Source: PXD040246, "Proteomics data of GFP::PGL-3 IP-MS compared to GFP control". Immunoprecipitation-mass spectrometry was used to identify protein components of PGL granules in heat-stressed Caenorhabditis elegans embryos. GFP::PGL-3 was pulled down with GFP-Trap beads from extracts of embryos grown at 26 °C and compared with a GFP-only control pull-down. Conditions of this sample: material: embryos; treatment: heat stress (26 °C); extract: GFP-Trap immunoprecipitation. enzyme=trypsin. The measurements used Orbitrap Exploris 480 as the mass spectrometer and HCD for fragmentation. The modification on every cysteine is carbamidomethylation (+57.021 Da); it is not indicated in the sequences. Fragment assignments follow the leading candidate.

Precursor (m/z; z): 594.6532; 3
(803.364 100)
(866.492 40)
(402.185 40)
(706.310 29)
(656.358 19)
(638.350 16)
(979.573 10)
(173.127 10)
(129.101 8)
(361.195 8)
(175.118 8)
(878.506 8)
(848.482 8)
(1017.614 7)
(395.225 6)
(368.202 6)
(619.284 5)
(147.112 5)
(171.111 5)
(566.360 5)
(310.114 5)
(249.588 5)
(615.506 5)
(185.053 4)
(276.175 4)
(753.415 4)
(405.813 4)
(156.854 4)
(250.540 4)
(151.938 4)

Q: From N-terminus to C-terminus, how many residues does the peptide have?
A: The peptide has 15 residues.

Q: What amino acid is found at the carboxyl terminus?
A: It is arginine (R).

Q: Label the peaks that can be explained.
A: 175.118 y1+; 361.195 y2+; 619.284 y4+; 706.310 y5+; 803.364 y6+; 402.185 y6++; 656.358 b6+; 753.415 b7+; 866.492 b8+; 979.573 b9+; 638.350 b6-H2O+; 368.202 b7-H2O++; 848.482 b8-H2O+; 395.225 PSPL internal

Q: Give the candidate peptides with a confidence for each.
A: KIETPSPLIPSEEWR
Conf.: very high, 99%

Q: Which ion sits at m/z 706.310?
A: At m/z 706.310 the ion is y5+, which denotes the last 5 residues (SEEWR), charge 1+.

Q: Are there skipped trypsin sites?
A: The peptide has 1, after K1.

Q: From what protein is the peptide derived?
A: Gem-associated protein 2 (smi-1, Q9N405), residues 76 to 90.